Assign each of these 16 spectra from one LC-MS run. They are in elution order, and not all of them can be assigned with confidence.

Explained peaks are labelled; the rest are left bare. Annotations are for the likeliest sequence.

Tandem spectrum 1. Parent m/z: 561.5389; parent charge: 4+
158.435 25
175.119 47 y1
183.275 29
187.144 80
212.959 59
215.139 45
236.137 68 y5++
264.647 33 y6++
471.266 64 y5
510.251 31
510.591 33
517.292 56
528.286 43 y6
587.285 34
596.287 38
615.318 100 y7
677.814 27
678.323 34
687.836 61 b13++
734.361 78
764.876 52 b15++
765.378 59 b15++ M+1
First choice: SHREPGPGVKEEAPGVSGPAGAR with an M+1 precursor (90%)
PTMs: none
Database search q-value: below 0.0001
Organism: Bos taurus

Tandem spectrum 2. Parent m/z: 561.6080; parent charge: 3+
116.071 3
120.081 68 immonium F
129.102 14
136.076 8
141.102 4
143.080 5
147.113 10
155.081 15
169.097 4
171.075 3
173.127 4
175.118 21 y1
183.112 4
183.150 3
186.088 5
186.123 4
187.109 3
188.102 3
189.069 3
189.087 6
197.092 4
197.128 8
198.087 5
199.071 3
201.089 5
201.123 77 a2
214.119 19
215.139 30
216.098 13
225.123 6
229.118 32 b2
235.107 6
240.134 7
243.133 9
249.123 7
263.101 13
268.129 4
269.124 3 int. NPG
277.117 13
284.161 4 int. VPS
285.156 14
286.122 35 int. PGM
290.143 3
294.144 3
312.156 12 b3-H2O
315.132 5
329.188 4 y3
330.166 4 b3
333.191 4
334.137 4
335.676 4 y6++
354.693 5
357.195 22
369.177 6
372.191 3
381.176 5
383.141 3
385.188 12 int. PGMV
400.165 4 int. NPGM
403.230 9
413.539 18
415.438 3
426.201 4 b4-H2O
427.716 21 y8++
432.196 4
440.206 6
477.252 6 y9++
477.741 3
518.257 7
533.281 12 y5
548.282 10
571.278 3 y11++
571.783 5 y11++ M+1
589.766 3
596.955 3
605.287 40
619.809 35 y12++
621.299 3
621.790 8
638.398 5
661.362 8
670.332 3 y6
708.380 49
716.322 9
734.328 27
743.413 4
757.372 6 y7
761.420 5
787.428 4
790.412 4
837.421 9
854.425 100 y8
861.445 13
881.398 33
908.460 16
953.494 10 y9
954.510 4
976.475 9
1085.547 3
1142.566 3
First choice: DLTNPGMVPSHGFGPR with an M+1 precursor (98%)
PTMs: none
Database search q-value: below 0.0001
Organism: Bos taurus

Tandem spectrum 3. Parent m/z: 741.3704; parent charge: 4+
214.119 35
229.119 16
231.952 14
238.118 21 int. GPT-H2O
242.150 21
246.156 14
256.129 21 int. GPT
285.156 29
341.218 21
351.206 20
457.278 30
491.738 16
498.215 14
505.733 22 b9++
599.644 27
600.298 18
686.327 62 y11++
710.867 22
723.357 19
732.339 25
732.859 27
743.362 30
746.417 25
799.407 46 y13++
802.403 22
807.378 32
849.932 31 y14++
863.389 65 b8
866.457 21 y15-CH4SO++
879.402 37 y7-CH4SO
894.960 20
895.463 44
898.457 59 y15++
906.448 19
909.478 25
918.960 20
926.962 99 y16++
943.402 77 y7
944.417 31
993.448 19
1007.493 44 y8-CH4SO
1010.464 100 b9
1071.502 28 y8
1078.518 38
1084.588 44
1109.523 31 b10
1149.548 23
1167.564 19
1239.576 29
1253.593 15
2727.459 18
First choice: VKGYEN[Deamidated]GNFVGPTIISNVKPNM[Oxidation]TC[Propionamide]YK with an M+1 precursor (75%) or VKGYENGN[Deamidated]FVGPTIISNVKPNM[Oxidation]TC[Propionamide]YK with an M+1 precursor (15%)
Organism: Bos taurus

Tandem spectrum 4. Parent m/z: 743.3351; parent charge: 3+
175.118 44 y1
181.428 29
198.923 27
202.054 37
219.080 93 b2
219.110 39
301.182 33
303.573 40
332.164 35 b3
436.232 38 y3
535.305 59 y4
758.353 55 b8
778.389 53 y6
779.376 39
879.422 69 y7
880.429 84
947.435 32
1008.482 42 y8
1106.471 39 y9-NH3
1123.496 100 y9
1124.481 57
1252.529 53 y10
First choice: AM[Oxidation]LSGPGQFAEN[Deamidated]ETNEVNFR (40%)

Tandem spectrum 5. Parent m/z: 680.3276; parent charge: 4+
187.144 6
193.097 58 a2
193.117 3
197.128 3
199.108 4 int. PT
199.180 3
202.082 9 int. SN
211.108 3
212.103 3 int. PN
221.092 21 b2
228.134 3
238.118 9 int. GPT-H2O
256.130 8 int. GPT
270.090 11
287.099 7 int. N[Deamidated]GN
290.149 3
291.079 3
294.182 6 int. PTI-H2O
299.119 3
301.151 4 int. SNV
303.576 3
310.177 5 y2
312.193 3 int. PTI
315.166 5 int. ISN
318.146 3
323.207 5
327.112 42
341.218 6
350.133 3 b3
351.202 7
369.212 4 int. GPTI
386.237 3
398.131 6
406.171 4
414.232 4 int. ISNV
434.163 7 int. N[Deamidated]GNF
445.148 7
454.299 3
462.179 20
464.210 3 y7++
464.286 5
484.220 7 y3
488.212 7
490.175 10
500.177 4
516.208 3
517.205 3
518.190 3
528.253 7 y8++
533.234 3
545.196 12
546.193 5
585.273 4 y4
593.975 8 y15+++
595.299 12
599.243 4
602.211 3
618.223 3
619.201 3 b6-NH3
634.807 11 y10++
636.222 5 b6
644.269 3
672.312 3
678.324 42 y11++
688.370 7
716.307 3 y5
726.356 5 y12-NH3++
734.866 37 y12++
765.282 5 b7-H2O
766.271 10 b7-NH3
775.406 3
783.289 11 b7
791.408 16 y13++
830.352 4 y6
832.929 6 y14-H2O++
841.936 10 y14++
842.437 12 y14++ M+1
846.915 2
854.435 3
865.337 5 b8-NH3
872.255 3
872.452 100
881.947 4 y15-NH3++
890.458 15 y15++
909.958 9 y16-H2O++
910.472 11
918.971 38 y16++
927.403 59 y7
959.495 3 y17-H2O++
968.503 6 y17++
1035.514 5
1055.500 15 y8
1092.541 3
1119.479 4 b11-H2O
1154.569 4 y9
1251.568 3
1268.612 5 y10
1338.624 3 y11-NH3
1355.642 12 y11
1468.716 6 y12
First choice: GYEN[Deamidated]GNFVGPTIISNVKPNMTC[Propionamide]YK (90%) or GYENGN[Deamidated]FVGPTIISNVKPNMTC[Propionamide]YK (10%)
PTMs: deamidation on N4 and propionamide on C22
Error: -0.6 ppm
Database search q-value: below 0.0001
Organism: Bos taurus

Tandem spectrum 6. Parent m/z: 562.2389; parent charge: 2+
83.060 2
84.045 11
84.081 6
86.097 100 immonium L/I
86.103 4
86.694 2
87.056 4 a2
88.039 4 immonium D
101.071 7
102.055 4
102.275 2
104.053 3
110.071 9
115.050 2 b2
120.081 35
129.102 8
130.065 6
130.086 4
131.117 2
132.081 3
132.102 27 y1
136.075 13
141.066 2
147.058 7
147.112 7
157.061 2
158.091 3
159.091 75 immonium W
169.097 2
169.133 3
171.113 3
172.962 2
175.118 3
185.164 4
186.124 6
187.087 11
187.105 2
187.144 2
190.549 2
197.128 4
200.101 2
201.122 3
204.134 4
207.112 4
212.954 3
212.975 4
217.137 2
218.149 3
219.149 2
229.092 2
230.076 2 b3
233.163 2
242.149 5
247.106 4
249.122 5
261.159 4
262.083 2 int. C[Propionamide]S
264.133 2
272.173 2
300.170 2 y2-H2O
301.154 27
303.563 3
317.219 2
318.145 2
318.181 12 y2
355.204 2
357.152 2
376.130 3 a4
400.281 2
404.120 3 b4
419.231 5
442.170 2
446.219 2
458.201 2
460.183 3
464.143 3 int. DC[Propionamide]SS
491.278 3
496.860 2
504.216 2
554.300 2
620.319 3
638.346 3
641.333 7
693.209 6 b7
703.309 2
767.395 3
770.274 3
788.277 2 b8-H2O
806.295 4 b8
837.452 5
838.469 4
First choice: GGDC[Propionamide]SSDIWL (75%)

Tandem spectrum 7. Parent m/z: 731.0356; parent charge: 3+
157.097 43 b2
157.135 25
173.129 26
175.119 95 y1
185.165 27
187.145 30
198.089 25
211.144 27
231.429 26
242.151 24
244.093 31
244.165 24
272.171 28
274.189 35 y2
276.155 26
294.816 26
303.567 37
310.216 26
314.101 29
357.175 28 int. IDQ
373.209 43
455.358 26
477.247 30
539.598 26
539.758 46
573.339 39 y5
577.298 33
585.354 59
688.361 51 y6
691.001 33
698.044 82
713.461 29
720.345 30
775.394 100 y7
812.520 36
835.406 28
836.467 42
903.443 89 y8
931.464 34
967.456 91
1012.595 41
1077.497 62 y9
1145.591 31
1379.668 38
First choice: GVESIDQIASLC[Propionamide]QSDVEAVR with an M+1 precursor (90%)
PTMs: propionamide on C12
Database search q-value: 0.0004
Organism: Bos taurus

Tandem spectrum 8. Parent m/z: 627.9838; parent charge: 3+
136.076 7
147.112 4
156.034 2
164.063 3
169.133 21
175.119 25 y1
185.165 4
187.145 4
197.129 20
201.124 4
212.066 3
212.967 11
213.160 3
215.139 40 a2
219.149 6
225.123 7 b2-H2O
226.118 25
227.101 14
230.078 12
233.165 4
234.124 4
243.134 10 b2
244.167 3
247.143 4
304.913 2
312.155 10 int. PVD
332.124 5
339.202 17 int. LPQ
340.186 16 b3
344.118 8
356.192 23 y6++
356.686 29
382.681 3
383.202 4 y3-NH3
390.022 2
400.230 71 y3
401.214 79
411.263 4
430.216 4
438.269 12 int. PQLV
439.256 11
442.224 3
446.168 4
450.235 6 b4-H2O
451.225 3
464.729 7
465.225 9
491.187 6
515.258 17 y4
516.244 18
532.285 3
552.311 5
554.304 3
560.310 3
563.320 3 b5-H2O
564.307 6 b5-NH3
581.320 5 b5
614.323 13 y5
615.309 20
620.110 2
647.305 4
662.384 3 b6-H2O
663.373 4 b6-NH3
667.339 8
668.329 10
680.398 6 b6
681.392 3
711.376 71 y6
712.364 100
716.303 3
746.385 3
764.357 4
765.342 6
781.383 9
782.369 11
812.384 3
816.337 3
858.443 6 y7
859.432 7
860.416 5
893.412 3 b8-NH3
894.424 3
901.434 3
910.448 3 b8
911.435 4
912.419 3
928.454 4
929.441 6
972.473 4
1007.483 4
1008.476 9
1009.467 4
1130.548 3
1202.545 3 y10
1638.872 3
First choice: ELPQLVN[Deamidated]DNFPVDPQR (60%) or ELPQLVNDNFPVDPQ[Deamidated]R (15%) or ELPQLVNDN[Deamidated]FPVDPQR (10%)
Organism: Bos taurus

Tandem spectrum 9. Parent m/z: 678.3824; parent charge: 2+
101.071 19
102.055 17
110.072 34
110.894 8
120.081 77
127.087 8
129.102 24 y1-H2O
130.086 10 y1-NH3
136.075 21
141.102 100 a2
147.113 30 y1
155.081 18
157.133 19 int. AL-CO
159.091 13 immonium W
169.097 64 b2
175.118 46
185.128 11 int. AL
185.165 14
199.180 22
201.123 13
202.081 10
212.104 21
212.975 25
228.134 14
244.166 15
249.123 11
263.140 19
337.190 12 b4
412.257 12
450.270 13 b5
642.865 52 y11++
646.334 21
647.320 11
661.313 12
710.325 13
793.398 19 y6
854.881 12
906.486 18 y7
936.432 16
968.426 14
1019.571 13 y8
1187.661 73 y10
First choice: APPALLTW[Dioxidation]DIVK (85%)
PTMs: dioxidation on W8
Error: +0.4 ppm
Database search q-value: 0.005
Organism: Bos taurus

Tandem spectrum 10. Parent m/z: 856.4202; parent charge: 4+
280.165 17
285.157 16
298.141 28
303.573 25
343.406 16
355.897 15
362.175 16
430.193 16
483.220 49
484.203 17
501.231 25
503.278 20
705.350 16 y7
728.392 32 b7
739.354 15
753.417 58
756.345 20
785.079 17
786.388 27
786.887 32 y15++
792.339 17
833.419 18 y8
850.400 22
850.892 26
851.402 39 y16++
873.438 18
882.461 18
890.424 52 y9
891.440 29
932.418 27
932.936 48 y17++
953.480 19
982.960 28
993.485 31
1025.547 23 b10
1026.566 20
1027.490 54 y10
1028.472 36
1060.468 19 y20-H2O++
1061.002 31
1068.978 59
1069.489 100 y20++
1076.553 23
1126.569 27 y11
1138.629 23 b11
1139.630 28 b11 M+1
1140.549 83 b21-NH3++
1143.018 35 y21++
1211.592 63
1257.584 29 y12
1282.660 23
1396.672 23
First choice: KELQAGTPLSLFGDTYESQ[Deamidated]VMVHGQGSSEGLR (40%) or KELQAGTPLSLFGDTYESQVMVHGQGSSEGLR with an M+1 precursor (25%) or KELQ[Deamidated]AGTPLSLFGDTYESQVMVHGQGSSEGLR (10%)

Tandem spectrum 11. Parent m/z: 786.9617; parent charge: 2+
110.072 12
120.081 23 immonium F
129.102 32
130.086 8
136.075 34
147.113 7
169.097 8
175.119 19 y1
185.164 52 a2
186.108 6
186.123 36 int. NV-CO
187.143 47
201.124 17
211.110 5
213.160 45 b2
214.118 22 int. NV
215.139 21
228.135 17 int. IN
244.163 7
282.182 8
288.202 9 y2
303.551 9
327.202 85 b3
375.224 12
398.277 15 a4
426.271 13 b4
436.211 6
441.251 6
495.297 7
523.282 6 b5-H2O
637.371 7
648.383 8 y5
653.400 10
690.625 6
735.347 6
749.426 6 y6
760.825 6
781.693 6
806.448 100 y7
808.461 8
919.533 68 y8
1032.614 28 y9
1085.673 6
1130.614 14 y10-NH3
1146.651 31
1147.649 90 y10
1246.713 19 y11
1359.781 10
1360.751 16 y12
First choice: VINVN[Deamidated]LIGTFNVIR (99%)
PTMs: deamidation on N5
Error: +3.4 ppm
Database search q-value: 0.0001
Organism: Bos taurus

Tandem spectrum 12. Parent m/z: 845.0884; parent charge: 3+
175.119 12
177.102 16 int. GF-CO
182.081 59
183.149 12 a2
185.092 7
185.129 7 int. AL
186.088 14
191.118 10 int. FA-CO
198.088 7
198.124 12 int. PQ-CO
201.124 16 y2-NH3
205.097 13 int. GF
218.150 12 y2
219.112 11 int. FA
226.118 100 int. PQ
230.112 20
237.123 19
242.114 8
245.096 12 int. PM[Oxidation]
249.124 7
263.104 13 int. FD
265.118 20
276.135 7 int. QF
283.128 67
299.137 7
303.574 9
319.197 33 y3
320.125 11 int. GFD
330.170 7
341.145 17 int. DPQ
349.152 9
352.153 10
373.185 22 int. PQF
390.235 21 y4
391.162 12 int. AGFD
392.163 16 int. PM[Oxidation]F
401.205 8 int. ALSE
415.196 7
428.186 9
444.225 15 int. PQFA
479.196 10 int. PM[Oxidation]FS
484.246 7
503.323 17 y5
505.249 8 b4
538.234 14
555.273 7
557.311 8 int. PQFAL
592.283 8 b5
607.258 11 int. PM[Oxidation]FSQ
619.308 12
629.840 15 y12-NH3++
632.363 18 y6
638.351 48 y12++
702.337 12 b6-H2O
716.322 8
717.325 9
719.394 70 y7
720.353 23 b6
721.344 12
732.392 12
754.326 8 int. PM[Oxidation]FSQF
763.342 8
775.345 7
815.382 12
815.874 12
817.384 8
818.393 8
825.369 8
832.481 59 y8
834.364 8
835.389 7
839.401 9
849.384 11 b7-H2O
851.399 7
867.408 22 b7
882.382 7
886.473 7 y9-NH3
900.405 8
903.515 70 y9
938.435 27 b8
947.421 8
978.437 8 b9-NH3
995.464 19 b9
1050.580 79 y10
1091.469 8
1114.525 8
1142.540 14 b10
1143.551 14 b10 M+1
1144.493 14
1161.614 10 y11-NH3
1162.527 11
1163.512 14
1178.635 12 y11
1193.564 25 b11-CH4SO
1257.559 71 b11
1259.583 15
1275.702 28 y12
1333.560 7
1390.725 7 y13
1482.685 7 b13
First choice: LPM[Oxidation]FSQFAGFDPQFALSEIATAK with an M+1 precursor (95%)
PTMs: oxidation on M3
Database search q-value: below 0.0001

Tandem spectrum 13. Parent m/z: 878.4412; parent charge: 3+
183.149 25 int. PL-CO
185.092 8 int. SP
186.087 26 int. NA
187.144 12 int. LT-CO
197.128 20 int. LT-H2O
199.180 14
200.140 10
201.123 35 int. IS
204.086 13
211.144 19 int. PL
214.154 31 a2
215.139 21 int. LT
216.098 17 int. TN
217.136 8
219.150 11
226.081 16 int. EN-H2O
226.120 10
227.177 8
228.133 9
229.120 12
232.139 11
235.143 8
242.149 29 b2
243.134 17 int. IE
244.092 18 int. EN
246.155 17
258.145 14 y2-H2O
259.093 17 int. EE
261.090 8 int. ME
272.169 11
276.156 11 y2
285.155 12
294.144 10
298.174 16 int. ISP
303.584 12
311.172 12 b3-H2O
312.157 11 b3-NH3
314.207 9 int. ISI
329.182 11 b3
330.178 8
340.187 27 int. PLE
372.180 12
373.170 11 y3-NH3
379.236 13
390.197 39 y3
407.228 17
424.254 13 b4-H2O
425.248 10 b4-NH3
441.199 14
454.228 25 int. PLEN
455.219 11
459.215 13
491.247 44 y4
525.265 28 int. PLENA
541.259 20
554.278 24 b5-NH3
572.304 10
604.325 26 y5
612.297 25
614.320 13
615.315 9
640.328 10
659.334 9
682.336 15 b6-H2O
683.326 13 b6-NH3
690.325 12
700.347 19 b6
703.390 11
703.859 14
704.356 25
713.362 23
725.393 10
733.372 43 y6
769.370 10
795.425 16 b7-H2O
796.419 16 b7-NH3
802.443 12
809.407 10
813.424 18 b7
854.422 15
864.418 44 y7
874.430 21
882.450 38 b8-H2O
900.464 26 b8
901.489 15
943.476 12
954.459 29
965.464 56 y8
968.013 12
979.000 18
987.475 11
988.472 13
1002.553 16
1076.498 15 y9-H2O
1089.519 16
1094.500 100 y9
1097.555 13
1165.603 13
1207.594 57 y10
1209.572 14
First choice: QISIEEISPLENAIETMELTNEK with an M+2 precursor (85%) or QISIEEISPLEN[Deamidated]AIETMELTNEK with an M+1 precursor (10%)
PTMs: none
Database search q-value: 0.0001
Organism: Bos taurus

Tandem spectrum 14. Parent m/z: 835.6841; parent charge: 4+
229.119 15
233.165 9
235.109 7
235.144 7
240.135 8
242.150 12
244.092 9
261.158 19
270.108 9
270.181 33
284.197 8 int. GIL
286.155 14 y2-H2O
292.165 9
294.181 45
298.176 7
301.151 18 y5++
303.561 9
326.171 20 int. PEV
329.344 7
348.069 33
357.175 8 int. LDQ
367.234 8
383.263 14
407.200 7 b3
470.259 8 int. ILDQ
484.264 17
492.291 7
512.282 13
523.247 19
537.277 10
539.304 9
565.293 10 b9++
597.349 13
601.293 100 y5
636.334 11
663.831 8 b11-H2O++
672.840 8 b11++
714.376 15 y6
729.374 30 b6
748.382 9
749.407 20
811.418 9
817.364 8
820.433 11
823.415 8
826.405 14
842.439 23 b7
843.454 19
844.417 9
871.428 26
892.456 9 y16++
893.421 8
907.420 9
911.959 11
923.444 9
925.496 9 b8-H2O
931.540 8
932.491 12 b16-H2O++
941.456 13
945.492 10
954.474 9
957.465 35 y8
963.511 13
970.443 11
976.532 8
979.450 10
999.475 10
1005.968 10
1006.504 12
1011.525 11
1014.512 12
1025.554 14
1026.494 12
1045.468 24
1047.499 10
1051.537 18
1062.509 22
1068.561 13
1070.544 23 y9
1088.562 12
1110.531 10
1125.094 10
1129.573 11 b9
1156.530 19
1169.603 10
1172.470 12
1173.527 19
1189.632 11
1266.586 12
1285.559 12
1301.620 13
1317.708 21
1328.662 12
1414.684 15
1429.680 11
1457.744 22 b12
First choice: SYRPPQITWSQLPEVVESGILDQLPAEER with an M+2 precursor (90%)
PTMs: none
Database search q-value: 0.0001
Organism: Bos taurus

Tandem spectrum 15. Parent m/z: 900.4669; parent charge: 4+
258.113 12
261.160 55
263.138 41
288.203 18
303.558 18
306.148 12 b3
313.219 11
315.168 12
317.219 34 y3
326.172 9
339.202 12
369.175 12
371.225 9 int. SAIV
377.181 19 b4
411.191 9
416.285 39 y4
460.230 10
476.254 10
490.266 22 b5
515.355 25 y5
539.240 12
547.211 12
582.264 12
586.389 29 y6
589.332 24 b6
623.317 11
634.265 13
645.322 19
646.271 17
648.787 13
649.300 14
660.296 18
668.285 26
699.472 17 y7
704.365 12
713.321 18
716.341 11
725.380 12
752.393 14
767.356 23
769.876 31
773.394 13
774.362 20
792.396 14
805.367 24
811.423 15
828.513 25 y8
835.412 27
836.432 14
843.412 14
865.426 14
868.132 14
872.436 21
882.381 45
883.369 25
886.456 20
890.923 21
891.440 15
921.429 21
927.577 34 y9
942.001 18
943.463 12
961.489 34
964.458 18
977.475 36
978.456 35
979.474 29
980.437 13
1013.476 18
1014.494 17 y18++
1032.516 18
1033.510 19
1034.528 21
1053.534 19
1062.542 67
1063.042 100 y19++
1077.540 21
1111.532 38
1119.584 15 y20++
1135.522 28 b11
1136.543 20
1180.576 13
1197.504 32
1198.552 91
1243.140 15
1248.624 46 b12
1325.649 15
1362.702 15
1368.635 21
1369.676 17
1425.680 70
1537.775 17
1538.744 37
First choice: FASAIVGPYDNIILPPESQ[Deamidated]EVDWEVELAVVIGK (65%) or FASAIVGPYDNIILPPESQEVDWEVELAVVIGK with an M+1 precursor (20%)

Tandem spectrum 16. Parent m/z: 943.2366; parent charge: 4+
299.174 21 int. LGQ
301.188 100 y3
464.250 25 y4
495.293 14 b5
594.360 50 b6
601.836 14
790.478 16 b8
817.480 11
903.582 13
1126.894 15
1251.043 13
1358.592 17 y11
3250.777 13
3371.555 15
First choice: NPLGLVPVLETSLGQLIYESAITC[Propionamide]EYLDEAYPGK with an M+3 precursor (60%)

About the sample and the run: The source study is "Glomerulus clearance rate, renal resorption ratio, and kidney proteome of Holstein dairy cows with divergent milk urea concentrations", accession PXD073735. Organism(s): Bos taurus. Proteins were cut into peptides with trypsin. Instrument | Q Exactive HF.